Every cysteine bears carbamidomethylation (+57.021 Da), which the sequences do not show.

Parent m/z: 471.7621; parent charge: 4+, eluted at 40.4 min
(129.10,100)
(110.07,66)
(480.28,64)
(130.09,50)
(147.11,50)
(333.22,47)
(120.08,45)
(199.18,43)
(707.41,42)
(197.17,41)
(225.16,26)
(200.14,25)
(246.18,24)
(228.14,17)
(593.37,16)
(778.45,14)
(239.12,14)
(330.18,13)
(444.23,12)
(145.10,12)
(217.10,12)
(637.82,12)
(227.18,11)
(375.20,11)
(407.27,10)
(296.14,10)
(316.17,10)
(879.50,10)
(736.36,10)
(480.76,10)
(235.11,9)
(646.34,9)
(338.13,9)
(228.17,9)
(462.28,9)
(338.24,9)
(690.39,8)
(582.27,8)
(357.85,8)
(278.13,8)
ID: KLLSMHTGHTANIFSVK [0.99]
Calculated monoisotopic mass: 1883.0087 Da; Precursor mass error: +5.6 ppm; Intensity explained: 83%; Cleavages seen: 8 of 16; Protein: WD and tetratricopeptide repeats protein 1 (WDTC1, Q8N5D0); Location: 81-97; Neutral mass: 1883.019 Da
Peaks accounted for:
ion	m/z
H immonium	110.07
F immonium	120.08
y1-18	129.10
y1-17	130.09
y1	147.11
internal-LL-28	199.18
internal-NI-28	200.14
internal-FS-18	217.10
b2-17	225.16
internal-LL	227.18
internal-NI	228.14
y2-18	228.17
internal-FS	235.11
internal-HT	239.12
y2	246.18
internal-HTG-18	278.13
internal-HTG	296.14
y3	333.22
b3-17	338.24
internal-NIF	375.20
y4	480.28
y5	593.37
b12-17^2	637.82
b12^2	646.34
y6-17	690.39
y6	707.41
y7	778.45
y8	879.50

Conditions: The sample under study is from Homo sapiens. Proteins were digested with trypsin. The fragmentation method was HCD.